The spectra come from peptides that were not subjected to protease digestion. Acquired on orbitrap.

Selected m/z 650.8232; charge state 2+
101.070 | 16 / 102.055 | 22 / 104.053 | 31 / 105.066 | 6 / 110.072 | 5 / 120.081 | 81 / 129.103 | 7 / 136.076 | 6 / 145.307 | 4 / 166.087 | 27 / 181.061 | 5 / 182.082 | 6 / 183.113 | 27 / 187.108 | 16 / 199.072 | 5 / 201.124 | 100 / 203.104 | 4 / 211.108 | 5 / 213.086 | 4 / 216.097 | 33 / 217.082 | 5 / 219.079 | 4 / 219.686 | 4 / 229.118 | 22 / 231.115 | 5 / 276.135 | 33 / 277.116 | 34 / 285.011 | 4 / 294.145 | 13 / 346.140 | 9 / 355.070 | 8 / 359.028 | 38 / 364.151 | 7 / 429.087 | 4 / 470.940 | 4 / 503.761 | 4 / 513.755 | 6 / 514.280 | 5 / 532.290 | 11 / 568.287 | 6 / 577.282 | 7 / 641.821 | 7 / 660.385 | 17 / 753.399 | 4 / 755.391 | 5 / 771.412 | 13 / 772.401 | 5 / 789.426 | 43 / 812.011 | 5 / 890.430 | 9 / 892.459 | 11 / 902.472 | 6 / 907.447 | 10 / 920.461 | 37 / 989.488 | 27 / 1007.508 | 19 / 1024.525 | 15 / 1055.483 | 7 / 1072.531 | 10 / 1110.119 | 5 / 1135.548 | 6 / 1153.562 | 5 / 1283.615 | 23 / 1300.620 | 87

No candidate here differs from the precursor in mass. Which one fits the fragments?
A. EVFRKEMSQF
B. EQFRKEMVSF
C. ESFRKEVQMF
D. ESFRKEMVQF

(A)

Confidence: 99%
Peak labels: [(166.09, "y(1)+"), (294.15, "y(2)+"), (1072.53, "y(8)+"), (229.12, "b(2)+"), (532.29, "b(4)+"), (660.39, "b(5)+"), (789.43, "b(6)+"), (920.46, "b(7)+"), (1007.51, "b(8)+"), (1135.55, "b(9)+"), (568.29, "b(9)++"), (276.14, "y(2)-H2O+"), (277.12, "y(2)-NH3+"), (364.15, "y(3)-NH3+"), (907.45, "y(7)-H2O+"), (1055.48, "y(8)-NH3+"), (1153.56, "y(9)-H2O+"), (211.11, "b(2)-H2O+"), (514.28, "b(4)-H2O+"), (771.41, "b(6)-H2O+"), (772.40, "b(6)-NH3+"), (902.47, "b(7)-H2O+"), (989.49, "b(8)-H2O+"), (102.06, "a(1)+"), (201.12, "a(2)+"), (641.82, "parent-H2O++"), (216.10, "internal SQ"), (219.08, "internal MS"), (101.07, "Imm-Q"), (104.05, "Imm-M"), (120.08, "Imm-F")]